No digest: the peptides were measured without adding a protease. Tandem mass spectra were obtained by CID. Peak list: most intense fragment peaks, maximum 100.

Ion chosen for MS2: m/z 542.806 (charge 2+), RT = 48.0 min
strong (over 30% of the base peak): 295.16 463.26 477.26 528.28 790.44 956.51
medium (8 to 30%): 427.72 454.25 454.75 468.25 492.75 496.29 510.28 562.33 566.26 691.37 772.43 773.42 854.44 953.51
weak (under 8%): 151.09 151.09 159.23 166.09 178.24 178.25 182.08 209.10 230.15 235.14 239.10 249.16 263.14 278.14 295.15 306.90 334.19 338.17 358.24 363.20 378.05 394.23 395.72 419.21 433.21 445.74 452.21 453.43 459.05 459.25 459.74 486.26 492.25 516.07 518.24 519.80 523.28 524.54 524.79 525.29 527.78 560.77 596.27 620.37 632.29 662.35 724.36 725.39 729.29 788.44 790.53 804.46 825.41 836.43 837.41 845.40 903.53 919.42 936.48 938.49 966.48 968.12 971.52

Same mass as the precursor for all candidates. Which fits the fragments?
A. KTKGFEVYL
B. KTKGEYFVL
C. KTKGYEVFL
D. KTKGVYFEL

A fits best. Per candidate, the matched b and y ions number 12 for A, 7 for B, 5 for C and 5 for D.

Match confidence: 99%
Ion assignments:
mz,ion
790.44,b7
477.26,b8 2+
295.16,y2
956.51,y8
468.25,b8-H2O 2+
691.37,b6
953.51,b8
773.42,b7-NH3
562.33,b5
772.43,b7-H2O
235.14,int VY-CO
263.14,int VY
938.49,y8-H2O
358.24,b3
230.15,b2
936.48,b8-NH3
394.23,y3
433.21,int GFEV
523.28,y4
395.72,b7 2+